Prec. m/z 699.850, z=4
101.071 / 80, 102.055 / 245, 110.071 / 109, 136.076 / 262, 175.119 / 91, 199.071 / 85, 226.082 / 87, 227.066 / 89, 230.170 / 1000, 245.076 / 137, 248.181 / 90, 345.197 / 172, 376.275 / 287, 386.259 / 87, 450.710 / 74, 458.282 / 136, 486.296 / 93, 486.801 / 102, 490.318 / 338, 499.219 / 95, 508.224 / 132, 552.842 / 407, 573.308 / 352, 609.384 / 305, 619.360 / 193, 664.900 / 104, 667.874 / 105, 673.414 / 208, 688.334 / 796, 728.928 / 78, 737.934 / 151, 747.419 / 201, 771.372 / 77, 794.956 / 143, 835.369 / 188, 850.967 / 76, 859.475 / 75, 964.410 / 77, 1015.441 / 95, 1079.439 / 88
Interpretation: [TMT6plex]-DLDDM[Oxidation]EDENEQLK[TMT6plex]QENK[TMT6plex]
Match probability: 99%
Modified residues: a TMT 6/10/11-plex tag on the N-terminus, oxidation on M5, a TMT 6/10/11-plex tag on K13 and a TMT 6/10/11-plex tag on K17
Intensity explained: 81%
Bonds covered: 16 of 16
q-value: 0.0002
Order taken from the database: none
What each peak is:
376.275,y1
490.318,y2
619.360,y3
747.419,y4
552.842,y5²⁺
609.384,y6²⁺
673.414,y7²⁺
737.934,y8²⁺
794.956,y9²⁺
859.475,y10²⁺
345.197,b1
458.282,b2
573.308,b3
688.334,b4
835.369,b5
964.410,b6
1079.439,b7
664.900,y7-NH3²⁺
728.928,y8-H2O²⁺
850.967,y10-NH3²⁺
771.372,b5-CH4SO
1015.441,b7-CH4SO
227.066,internal ED-H2O
245.076,internal ED
101.071,imm. Q
102.055,imm. E
230.170,intact tag

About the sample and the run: The biological source of the sample is Mus musculus. Primary mouse lung fibroblasts were adapted for two weeks to different temperatures and medium osmolarities to study proteome and phosphoproteome adaptation to changes in water potential. Ten samples (five conditions in duplicate) were TMT-labelled, pooled and fractionated. Conditions of this sample: material: primary lung fibroblasts; tmt channels: control, hypoosmotic, hyperosmotic, low temperature, high temperature (duplicates) mixed in one run. Proteins were digested with trypsin. Fragmentation: HCD; instrument: Q Exactive.